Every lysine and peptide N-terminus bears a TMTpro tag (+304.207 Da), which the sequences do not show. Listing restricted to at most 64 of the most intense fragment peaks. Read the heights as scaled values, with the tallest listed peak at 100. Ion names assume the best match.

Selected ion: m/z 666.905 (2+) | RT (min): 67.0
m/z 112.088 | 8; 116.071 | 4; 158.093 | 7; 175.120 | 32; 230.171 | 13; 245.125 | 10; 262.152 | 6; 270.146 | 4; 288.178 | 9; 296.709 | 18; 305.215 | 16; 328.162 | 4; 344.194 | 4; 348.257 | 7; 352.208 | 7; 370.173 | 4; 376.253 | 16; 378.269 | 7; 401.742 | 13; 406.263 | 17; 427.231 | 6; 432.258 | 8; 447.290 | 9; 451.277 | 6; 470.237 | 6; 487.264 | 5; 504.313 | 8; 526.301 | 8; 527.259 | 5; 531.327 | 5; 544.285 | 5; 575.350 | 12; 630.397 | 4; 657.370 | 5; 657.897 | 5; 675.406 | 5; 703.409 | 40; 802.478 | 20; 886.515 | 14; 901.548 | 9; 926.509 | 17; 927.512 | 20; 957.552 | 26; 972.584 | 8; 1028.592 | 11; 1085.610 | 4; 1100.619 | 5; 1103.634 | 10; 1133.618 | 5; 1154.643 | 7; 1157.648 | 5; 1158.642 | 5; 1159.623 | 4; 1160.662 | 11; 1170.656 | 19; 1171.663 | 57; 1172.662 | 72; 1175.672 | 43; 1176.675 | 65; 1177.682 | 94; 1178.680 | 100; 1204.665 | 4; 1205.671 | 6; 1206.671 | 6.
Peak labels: {"112.088": "imm R-NH3", "158.093": "y1-NH3", "175.120": "y1", "245.125": "y2-NH3", "262.152": "y2", "305.215": "intact tag", "328.162": "AGAQ internal", "344.194": "y3-NH3", "348.257": "a1", "376.253": "b1", "432.258": "y4", "447.290": "b2", "504.313": "b3", "531.327": "y5", "575.350": "b4", "630.397": "y6", "657.897": "precursor-H2O(2+)", "703.409": "b5", "802.478": "b6", "886.515": "y9", "901.548": "b7", "957.552": "y10", "972.584": "b8"}
Potential peptides:
1. AAGAQVVAVSR - very strong
Theoretical neutral mass: 1331.7846 Da
Bonds covered: 10 of 10
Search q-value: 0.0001
Source protein: L-xylulose reductase (Dcxr, Q91X52)
Position in protein: 29-39
Organism: Mus musculus
Measured neutral mass: 1331.795 Da
Stretches of unproven order: none

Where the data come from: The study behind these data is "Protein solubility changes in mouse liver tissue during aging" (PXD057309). The specimen is from Mus musculus. Sample conditions: run type: fraction series; material: liver; fraction: 31. Cleaved with trypsin. MS/MS on Orbitrap Exploris 480, fragmentation by HCD.